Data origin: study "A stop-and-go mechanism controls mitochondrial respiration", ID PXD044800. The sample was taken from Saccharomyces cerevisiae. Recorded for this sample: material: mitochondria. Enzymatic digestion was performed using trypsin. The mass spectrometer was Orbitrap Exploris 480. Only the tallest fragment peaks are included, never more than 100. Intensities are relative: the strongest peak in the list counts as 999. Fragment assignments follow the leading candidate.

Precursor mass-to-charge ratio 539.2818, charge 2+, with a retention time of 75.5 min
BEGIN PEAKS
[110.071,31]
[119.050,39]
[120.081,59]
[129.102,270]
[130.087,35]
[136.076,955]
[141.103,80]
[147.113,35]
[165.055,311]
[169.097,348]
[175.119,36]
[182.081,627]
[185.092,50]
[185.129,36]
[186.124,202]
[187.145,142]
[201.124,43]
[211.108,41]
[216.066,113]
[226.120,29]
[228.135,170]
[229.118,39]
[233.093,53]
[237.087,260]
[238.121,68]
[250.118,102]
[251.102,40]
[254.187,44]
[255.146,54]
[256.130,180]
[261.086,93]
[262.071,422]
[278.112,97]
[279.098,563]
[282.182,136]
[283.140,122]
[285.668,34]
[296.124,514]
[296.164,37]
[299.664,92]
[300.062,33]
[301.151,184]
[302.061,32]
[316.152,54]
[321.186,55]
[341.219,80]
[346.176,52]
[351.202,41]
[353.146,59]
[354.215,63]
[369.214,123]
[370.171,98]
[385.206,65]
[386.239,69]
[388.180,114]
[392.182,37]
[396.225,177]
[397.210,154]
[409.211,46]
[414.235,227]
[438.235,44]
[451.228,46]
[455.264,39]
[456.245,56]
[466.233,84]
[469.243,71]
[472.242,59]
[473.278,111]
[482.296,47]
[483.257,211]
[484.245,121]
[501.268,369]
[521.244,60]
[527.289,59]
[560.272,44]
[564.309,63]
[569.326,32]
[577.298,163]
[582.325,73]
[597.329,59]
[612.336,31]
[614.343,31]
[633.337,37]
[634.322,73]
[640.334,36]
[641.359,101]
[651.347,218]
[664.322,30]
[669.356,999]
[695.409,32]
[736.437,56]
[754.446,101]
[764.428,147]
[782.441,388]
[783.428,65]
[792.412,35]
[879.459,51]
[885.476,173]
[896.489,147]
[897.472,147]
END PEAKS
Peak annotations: 669.356 (b7), 136.076 (imm Y), 182.081 (y1), 279.098 (y2-NH3), 296.124 (y2), 782.441 (b8), 501.268 (b5), 169.097 (b2-NH3), 414.235 (b4), 651.347 (b7-H2O), 483.257 (b5-H2O), 186.124 (b2), 301.151 (b3), 256.130 (int. SPA), 396.225 (b4-H2O), 228.135 (int. IN), 577.298 (y5), 397.210 (b4-NH3), 896.489 (b9), 764.428 (b8-H2O), 282.182 (int. PAI), 369.214 (int. LSPA), 283.140 (b3-H2O), 484.245 (b5-NH3), 754.446 (a8), 641.359 (a7), 278.112 (y2-H2O), 299.664 (b6 2+), 386.239 (a4), 238.121 (int. SPA-H2O), 316.152 (int. DLS), 879.459 (b9-NH3), 185.092 (int. SP), 409.211 (y3), 560.272 (y5-NH3), 201.124 (int. LS), 229.118 (int. DL), 392.182 (y3-NH3), 185.129 (int. AI)
Putative peptide: GKDLSPAINY
ID confidence: very high, 99%
Intensity explained: 64%; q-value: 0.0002; From protein: Cytochrome b-c1 complex subunit 2, mitochondrial (QCR2, P07257); Position in protein: 311-320; Species: Saccharomyces cerevisiae; Measured neutral mass: 1076.549 Da; Specificity: one end was not made by the enzyme